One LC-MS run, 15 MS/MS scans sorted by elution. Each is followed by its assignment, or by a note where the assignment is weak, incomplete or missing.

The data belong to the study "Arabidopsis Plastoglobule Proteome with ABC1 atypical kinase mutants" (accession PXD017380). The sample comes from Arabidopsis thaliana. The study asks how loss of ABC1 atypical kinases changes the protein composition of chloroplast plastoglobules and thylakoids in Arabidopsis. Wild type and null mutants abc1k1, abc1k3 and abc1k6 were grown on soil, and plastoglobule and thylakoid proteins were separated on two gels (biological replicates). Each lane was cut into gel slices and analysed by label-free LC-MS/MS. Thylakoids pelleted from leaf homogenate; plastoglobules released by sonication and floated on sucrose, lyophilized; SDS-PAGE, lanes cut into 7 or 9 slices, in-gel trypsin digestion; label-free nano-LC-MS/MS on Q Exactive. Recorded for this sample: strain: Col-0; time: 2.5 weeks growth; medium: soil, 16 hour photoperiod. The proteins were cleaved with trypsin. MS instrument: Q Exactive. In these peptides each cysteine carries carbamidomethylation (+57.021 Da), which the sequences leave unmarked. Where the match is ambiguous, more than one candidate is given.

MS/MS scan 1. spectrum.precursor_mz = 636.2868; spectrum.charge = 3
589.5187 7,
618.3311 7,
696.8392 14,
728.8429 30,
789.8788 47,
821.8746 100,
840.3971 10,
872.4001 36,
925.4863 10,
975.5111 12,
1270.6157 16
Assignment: YTGEGESEEAKEGM[Oxidation]FVK
Assignment confidence: high
Ions assigned: 696.8392 = y13-CH4SO 2+, 728.8429 = y13 2+, 789.8788 = y15-CH4SO 2+, 821.8746 = y15 2+, 840.3971 = y16-CH4SO 2+, 872.4001 = y16 2+, 925.4863 = y8, 1270.6157 = y11

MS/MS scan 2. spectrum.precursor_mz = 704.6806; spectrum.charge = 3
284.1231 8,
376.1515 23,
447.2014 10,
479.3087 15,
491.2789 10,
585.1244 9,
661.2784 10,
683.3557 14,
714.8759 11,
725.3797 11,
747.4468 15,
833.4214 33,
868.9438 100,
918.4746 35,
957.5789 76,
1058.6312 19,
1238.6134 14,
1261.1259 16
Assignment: M[Oxidation]EVATDEDFTPIKQDTKK
Assignment confidence: high
Ions assigned: 376.1515 = b3, 491.2789 = y4, 725.3797 = y12 2+, 747.4468 = y6, 833.4214 = y14 2+, 868.9438 = y15 2+, 918.4746 = y16 2+, 957.5789 = y8, 1058.6312 = y9

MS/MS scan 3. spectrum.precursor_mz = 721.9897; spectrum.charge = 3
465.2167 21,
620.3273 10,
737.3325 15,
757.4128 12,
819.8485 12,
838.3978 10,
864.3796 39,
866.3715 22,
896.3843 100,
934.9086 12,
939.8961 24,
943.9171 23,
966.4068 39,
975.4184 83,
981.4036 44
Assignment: TIASPGHGIM[Oxidation]AMDESNATCGK
Assignment confidence: moderate
Other possibilities: TIASPGHGIMAM[Oxidation]DESNATCGK - very low
Ions assigned, assuming the first: 465.2167 = y4, 737.3325 = y7, 864.3796 = y17-CH4SO 2+, 866.3715 = y8, 896.3843 = y17 2+, 939.8961 = y18 2+, 966.4068 = y19-H2O 2+, 975.4184 = y19 2+, 981.4036 = y9

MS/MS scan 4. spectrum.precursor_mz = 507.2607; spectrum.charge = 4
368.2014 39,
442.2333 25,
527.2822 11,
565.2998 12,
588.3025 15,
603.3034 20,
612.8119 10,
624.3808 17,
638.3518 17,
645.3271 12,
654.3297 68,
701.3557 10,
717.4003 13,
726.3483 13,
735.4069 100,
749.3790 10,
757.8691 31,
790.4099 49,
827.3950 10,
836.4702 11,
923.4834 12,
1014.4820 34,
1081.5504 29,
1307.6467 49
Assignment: AFDLGSKPEGTSTPTKDFK
Assignment confidence: high
Ions assigned: 368.2014 = y6 2+, 442.2333 = int SKPE, 603.3034 = y17 3+, 638.3518 = y5, 645.3271 = y12-H2O 2+, 654.3297 = y12 2+, 701.3557 = b7-H2O, 717.4003 = y6-H2O, 735.4069 = y6, 790.4099 = y15 2+, 923.4834 = y8, 1081.5504 = y10, 1307.6467 = y12

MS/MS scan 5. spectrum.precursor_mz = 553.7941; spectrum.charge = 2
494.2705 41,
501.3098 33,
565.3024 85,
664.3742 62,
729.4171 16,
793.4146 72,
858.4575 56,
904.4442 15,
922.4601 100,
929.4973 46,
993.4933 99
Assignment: IAEEVASM[Oxidation]LK
Assignment confidence: very high
Ions assigned: 494.2705 = y4, 565.3024 = y5, 664.3742 = y6, 729.4171 = y7-CH4SO, 793.4146 = y7, 858.4575 = y8-CH4SO, 904.4442 = y8-H2O, 922.4601 = y8, 929.4973 = y9-CH4SO, 993.4933 = y9

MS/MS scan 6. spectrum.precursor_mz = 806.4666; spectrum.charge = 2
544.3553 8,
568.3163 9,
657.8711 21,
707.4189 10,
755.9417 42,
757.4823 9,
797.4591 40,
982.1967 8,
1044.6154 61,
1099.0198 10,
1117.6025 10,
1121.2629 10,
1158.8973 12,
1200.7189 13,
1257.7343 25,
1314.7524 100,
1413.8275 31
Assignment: TPVGGGVSSLNVQLRK
Assignment confidence: very high
Ions assigned: 544.3553 = y4, 568.3163 = b7, 657.8711 = y13 2+, 707.4189 = y14 2+, 755.9417 = y15 2+, 757.4823 = y6, 797.4591 = parent-H2O 2+, 1044.6154 = y9, 1200.7189 = y11, 1257.7343 = y12, 1314.7524 = y13, 1413.8275 = y14

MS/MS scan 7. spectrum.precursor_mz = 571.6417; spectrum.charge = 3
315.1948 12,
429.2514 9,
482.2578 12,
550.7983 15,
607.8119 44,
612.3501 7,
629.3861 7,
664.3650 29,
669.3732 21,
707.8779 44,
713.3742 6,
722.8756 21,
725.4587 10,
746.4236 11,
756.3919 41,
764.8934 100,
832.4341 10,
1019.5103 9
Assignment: AINSLNGADLDGRQIR
Assignment confidence: high
Ions assigned: 315.1948 = y5 2+, 429.2514 = y7 2+, 482.2578 = b5-NH3, 550.7983 = y10 2+, 607.8119 = y11 2+, 612.3501 = y5-NH3, 629.3861 = y5, 664.3650 = y12 2+, 707.8779 = y13 2+, 756.3919 = y14-NH3 2+, 764.8934 = y14 2+

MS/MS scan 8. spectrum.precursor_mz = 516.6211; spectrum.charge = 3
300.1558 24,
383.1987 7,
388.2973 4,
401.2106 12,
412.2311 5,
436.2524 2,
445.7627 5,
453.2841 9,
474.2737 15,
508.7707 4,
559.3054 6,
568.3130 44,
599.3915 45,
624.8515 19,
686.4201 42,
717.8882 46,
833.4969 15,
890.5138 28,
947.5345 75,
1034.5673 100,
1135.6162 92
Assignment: IGEITSGGFSPNLKK
Assignment confidence: very high
Ions assigned: 300.1558 = b3, 388.2973 = y3, 445.7627 = y8 2+, 453.2841 = int PNLK, 474.2737 = y9 2+, 559.3054 = y11-H2O 2+, 568.3130 = y11 2+, 599.3915 = y5, 624.8515 = y12 2+, 686.4201 = y6, 717.8882 = y14 2+, 833.4969 = y7, 890.5138 = y8, 947.5345 = y9, 1034.5673 = y10, 1135.6162 = y11

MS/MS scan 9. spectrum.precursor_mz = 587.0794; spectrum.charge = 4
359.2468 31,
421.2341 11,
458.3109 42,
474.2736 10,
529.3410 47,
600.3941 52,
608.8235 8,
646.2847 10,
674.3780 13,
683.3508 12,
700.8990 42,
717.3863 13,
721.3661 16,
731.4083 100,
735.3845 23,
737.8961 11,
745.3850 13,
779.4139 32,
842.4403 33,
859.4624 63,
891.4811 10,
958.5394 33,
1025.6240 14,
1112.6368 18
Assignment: AVVVYKTDDNKSGPGLTAAVIAR
Assignment confidence: high
Ions assigned: 359.2468 = y3, 458.3109 = y4, 529.3410 = y5, 600.3941 = y6, 608.8235 = b11-NH3 2+, 737.8961 = b14 2+, 859.4624 = b8-NH3, 1025.6240 = y11, 1112.6368 = y12

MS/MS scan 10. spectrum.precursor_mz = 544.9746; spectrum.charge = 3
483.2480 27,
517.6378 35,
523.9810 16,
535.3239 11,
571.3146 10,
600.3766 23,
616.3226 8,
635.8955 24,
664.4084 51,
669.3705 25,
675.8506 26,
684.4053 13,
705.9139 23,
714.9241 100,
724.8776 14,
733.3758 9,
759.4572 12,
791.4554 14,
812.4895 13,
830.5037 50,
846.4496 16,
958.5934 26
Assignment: GM[Oxidation]TGAIQKAEEILKK
Assignment confidence: very high
Ions assigned: 535.3239 = y9-NH3 2+, 600.3766 = y10 2+, 635.8955 = y11 2+, 664.4084 = y12 2+, 705.9139 = y13-H2O 2+, 714.9241 = y13 2+, 759.4572 = y6, 812.4895 = y7-H2O, 830.5037 = y7, 958.5934 = y8

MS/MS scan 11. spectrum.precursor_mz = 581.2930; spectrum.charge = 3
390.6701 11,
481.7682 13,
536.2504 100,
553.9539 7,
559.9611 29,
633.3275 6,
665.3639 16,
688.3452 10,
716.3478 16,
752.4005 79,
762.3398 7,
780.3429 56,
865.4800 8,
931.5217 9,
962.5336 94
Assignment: RYSEPM[Oxidation]PLSTELFR
Assignment confidence: high
Ions assigned: 390.6701 = b6 2+, 481.7682 = y8 2+, 536.2504 = b4, 559.9611 = parent-CH4SO 3+, 665.3639 = y5, 752.4005 = y6, 780.3429 = b6, 865.4800 = y7, 962.5336 = y8

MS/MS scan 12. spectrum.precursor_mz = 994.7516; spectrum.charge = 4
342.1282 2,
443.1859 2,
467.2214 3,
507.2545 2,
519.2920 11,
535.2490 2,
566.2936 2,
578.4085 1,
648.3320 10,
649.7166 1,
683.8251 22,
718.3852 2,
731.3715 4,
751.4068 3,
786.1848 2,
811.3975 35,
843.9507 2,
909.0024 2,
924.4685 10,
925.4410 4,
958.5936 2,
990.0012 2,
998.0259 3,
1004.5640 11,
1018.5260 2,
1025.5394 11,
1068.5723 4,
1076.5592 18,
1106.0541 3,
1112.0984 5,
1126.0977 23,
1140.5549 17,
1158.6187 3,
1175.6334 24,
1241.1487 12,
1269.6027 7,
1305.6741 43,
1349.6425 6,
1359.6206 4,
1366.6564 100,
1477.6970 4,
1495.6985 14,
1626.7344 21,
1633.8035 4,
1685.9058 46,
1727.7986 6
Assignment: SGINYTIVRPGGLKNDPPTGNVVMEPEDTLYEGSISR
Assignment confidence: high
Ions assigned: 342.1282 = int PED, 507.2545 = a5, 519.2920 = y5, 535.2490 = b5, 566.2936 = int PPTGNV, 648.3320 = y6, 683.8251 = y12 2+, 731.3715 = b7-H2O, 811.3975 = y7, 924.4685 = y8, 1004.5640 = b9, 1025.5394 = y9, 1076.5592 = b21 2+, 1126.0977 = b22 2+, 1140.5549 = y10, 1158.6187 = b11, 1175.6334 = b23 2+, 1241.1487 = b24 2+, 1269.6027 = y11, 1305.6741 = b25 2+, 1349.6425 = y12-NH3, 1366.6564 = y12, 1477.6970 = y13-H2O, 1495.6985 = y13, 1626.7344 = y14, 1685.9058 = b16

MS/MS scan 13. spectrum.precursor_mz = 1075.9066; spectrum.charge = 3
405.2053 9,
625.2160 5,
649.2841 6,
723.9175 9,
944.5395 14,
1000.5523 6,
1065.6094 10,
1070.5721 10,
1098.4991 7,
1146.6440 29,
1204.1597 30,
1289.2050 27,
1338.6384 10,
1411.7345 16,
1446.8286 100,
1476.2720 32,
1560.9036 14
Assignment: FKEEDGIDYAAVTVQLPGGERVPFLFTVK
Assignment confidence: low
Ions assigned: 405.2053 = b3, 649.2841 = b5, 723.9175 = y13 2+, 944.5395 = y17 2+, 1146.6440 = y21 2+, 1204.1597 = y22 2+, 1289.2050 = y24 2+, 1338.6384 = b12, 1446.8286 = y13

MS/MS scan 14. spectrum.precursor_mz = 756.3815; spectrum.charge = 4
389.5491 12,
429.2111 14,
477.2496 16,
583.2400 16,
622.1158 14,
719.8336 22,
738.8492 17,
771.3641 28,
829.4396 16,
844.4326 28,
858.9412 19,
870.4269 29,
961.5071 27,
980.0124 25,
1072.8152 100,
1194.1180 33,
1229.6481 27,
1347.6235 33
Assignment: MAQYAAELWELLKKDNTFVYMCGLK
Assignment confidence: high
Ions assigned: 477.2496 = y4, 771.3641 = y6, 829.4396 = b14-H2O 2+, 858.9412 = y14 2+, 870.4269 = y7, 980.0124 = y16 2+, 1194.1180 = y19 2+, 1229.6481 = y20 2+, 1347.6235 = y11

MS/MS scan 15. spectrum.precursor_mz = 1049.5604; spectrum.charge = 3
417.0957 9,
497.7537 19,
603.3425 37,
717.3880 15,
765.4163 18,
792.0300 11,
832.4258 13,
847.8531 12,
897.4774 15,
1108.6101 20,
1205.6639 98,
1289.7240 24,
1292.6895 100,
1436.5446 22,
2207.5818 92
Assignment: LISDLNSATLEADVDVVVSPPFVYIDQVK
Assignment confidence: low
Ions assigned: 603.3425 = y10 2+, 765.4163 = y6, 897.4774 = b9-H2O, 1108.6101 = y9, 1205.6639 = y10, 1292.6895 = y11